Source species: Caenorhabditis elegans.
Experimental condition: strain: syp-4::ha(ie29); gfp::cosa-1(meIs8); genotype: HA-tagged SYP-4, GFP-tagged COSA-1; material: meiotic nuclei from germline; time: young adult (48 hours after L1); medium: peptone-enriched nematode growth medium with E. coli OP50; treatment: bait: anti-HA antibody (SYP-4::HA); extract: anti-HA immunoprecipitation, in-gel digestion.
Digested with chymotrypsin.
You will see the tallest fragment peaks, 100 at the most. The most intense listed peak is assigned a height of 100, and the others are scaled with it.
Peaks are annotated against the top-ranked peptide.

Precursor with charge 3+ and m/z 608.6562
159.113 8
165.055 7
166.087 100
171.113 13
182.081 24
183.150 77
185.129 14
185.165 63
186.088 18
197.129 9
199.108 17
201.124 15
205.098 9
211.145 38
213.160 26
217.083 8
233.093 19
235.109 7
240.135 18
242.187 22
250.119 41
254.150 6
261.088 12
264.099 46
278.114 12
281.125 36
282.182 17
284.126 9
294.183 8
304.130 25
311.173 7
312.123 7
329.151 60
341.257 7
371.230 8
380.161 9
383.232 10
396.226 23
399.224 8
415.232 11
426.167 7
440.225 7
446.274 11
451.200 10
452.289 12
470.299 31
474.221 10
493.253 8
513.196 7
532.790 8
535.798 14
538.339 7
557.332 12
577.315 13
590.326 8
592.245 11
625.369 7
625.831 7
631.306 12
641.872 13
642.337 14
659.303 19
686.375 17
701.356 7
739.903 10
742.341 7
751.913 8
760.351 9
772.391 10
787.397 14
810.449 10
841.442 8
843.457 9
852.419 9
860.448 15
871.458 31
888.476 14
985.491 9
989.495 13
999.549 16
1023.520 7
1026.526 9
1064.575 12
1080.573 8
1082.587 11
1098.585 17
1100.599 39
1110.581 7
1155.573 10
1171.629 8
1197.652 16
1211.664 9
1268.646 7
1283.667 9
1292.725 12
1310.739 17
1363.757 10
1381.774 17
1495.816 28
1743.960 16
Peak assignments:
| m/z | ion |
|---|---|
| 166.087 | y1 |
| 329.151 | y2 |
| 213.160 | b2 |
| 341.257 | b3 |
| 470.299 | b4 |
| 557.332 | b5 |
| 686.375 | b6 |
| 871.458 | b9 |
| 999.549 | b10 |
| 1100.599 | b11 |
| 1197.652 | b12 |
| 1310.739 | b13 |
| 1381.774 | b14 |
| 1495.816 | b15 |
| 426.167 | y3-17 |
| 452.289 | b4-18 |
| 1082.587 | b11-18 |
| 590.326 | b12-18(2+) |
| 1292.725 | b13-18 |
| 1363.757 | b14-18 |
| 739.903 | b15-17(2+) |
| 185.165 | a2 |
| 843.457 | a9 |
| 186.088 | int GGA |
| 282.182 | int PIA |
| 371.230 | int LKE |
| 383.232 | int TPIA |
| 396.226 | int PIAN |
| 474.221 | int KESE |
Candidate: VLKESEGGAKTPIANYF, probability 99%
Error: +0.1 ppm; Matched intensity: 40%; Cleavages seen: 13 of 16; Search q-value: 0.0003